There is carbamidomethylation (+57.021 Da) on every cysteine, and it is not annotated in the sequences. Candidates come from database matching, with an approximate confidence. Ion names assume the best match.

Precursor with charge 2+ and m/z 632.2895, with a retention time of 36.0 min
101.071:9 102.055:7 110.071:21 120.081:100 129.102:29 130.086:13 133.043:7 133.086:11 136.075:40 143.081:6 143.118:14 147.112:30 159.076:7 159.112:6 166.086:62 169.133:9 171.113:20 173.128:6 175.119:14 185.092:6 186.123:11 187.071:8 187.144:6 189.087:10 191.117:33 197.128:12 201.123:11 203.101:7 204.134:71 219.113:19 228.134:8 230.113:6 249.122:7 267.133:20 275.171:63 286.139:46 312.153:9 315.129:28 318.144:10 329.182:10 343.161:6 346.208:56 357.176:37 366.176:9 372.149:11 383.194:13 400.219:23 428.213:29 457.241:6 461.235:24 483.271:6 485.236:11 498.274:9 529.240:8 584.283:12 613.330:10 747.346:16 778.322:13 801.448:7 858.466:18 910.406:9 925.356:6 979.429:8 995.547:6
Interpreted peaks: 166.086 (y1 +F); 267.133 (y2 +T); 219.113 (b2 +AF); 584.283 (b5 +VEH); 747.346 (b6 +Y); 910.406 (b7 +Y); 249.122 (y2-H2O); 979.429 (b8-H2O); 191.117 (a2); 366.176 (int. VEH); 529.240 (int. VEHY); 102.055 (immonium E); 110.071 (immonium H); 120.081 (immonium F); 136.075 (immonium Y)
Assignment: AFVEHYYSTF [99%]
Modified residues: none
Elemental formula: C62H78N12O17
Calculated mass: 1262.5608 Da
Precursor mass error: +2.9 ppm
Matched intensity: 32%
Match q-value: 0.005
Specificity: one end was not made by the enzyme

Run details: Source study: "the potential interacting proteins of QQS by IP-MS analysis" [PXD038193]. Sample origin: Arabidopsis thaliana. Sample details: material: anthers; time: flower stage 12-15; genotype: wild type; extract: anti-FLAG immunoprecipitation. Proteins were cut into peptides with trypsin. The instrument was LTQ, and the fragmentation method was HCD.